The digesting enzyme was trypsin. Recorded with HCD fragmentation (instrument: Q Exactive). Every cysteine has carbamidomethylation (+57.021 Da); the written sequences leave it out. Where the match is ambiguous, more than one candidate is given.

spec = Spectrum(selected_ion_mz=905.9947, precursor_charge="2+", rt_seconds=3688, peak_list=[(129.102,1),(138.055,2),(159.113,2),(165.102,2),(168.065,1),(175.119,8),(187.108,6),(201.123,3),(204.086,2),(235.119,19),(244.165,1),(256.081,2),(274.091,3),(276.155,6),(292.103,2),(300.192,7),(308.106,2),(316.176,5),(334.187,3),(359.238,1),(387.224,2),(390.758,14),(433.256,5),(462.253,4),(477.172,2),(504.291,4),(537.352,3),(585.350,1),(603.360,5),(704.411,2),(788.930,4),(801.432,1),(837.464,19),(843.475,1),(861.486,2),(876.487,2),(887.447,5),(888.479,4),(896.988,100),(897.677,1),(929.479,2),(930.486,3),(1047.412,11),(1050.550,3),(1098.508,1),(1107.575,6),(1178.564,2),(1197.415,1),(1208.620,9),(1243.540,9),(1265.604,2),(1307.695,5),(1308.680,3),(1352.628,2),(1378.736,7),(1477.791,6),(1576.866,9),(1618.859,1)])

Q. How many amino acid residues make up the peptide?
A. Peptide length = 19 residues.

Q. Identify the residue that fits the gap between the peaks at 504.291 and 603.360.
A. The distance between the peaks is 99.069, which fits the residue mass of valine (V), 99.068.

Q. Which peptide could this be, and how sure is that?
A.
#1 HPVVAVTGSSGAGTSTVKR [99%]

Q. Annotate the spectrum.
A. 175.12 [y1] | 201.12 [int(VT)] | 235.12 [b2] | 316.18 [b3-18] | 334.19 [b3] | 433.26 [b4] | 504.29 [b5] | 585.35 [b6-18] | 603.36 [b6] | 704.41 [b7] | 788.93 [y17^2+] | 837.46 [y18^2+] | 876.49 [y9] | 896.99 [prec-18^2+] | 1050.55 [y11] | 1107.58 [y12] | 1208.62 [y13] | 1307.70 [y14] | 1378.74 [y15] | 1477.79 [y16] | 1576.87 [y17] | 1618.86 [b18-18]

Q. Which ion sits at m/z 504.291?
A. The ion b5 accounts for m/z 504.291: the first 5 residues (HPVVA), charge 1+.

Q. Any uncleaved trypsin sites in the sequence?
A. 1, on the C-terminal side of K18.

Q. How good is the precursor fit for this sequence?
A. By calculation the m/z is 905.9921, which means an error of +2.8 ppm.

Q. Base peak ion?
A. The identity of the m/z 896.988 peak is prec-18^2+: the whole peptide after loss of water.